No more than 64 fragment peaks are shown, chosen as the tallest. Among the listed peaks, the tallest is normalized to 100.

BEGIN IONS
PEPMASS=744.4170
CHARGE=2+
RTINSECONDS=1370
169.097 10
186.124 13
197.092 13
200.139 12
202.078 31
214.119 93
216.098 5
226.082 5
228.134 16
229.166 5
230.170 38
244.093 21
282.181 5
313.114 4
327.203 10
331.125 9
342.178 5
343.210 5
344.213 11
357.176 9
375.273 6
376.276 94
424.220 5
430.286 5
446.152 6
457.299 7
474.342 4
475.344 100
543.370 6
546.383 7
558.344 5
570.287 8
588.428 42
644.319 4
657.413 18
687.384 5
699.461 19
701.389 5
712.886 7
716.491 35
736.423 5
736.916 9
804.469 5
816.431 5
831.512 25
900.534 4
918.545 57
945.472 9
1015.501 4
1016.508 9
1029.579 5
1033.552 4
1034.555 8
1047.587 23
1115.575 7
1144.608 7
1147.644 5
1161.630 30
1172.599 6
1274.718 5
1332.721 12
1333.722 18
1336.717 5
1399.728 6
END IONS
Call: VNINESDQIVK[+229.1629]
Confidence: 99%
Modifications: a TMT 6/10/11-plex tag on K11; Share of listed intensity explained: 73%; Bond coverage: 9 of 10; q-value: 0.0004; Measured neutral mass: 1486.819 Da
Peaks accounted for: 475.344 y2, 376.276 y1, 214.119 b2, 918.545 y6, 588.428 y3, 230.170 whole tag, 716.491 y4, 1161.630 y8, 831.512 y5, 1047.587 y7, 244.093 internal NE, 699.461 y4-17, 228.134 internal NI, 197.092 b2-17, 186.124 a2, 200.139 internal NI-28, 327.203 b3, 331.125 internal NES, 357.176 internal INE, 570.287 b5, 1144.608 y8-17, 446.152 internal NESD, 226.082 internal NE-18, 342.178 internal NIN, 1274.718 y9, 1029.579 y7-18, 424.220 b4-17, 216.098 internal NE-28, 313.114 internal NES-18, 900.534 y6-18

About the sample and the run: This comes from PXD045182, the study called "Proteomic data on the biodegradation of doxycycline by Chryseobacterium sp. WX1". Biological source: Chryseobacterium sp. P567. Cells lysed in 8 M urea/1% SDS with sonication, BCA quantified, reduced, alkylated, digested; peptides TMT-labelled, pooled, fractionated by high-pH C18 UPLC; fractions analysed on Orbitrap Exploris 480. Sample details: strain: WX1; material: cells; time: 24 h; medium: doxycycline degradation medium. Protease used: trypsin. MS/MS on Orbitrap Exploris 480, fragmentation by HCD.